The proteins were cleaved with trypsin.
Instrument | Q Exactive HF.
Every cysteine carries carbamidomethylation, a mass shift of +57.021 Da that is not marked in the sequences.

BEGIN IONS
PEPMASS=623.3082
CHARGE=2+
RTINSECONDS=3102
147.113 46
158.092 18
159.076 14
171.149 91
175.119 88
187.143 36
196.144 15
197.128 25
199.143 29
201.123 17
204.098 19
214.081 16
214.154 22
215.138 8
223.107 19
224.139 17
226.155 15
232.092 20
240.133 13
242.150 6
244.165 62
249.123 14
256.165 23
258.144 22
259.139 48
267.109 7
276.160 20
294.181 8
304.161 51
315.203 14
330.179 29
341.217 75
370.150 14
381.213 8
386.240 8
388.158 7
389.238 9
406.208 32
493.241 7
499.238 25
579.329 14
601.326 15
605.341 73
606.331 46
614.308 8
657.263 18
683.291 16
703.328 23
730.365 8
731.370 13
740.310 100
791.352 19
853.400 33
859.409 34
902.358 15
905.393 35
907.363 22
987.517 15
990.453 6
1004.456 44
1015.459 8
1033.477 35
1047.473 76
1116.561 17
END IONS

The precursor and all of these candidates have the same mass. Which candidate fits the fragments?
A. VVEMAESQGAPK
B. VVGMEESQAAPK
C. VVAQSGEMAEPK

Answer: B, VVGMEESQAAPK. Matched b and y ion counts: 5 for A, 11 for B and 4 for C.

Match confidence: 99%
Ion assignments: 147.113 y1, 244.165 y2, 315.203 y3, 386.240 y4, 601.326 y6, 730.365 y7, 859.409 y8, 990.453 y9, 1047.473 y10, 199.143 b2, 256.165 b3, 226.155 y2-H2O, 171.149 a2, 614.308 p-H2O++, 240.133 internal-AAP